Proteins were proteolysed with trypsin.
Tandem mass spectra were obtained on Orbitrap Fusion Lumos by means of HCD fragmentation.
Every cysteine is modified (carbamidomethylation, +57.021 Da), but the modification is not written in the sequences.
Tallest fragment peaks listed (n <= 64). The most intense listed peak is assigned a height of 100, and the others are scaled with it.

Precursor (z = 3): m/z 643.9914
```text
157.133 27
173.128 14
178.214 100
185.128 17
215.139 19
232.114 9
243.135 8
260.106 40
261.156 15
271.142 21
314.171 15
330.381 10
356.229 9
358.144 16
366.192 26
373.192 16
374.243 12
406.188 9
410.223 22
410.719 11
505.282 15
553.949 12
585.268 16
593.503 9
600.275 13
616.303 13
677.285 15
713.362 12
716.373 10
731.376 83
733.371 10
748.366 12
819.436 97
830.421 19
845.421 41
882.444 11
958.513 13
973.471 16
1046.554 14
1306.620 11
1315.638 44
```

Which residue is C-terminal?
K (lysine).

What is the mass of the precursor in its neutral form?
Evaluating 3 × (m/z − 1.00728) gives 1928.952 Da.

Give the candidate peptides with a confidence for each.
MQLK(gg)PMEINPEMLNK (confidence 0.99)

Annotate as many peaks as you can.
232.114 (a2) | 260.106 (b2) | 261.156 (y2) | 356.229 (y3-H2O) | 358.144 (internal-PME) | 366.192 (y6(2+)) | 373.192 (b3) | 374.243 (y3) | 505.282 (y4) | 585.268 (internal-PMEIN) | 713.362 (y6-H2O) | 731.376 (y6) | 845.421 (y7) | 958.513 (y8) | 1315.638 (y11)

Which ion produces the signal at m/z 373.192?
The ion observed at m/z 373.192 is b3. It represents the first 3 residues (MQL), charge 1+.

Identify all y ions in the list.
y2, y3, y4, y6, y7, y8 and y11.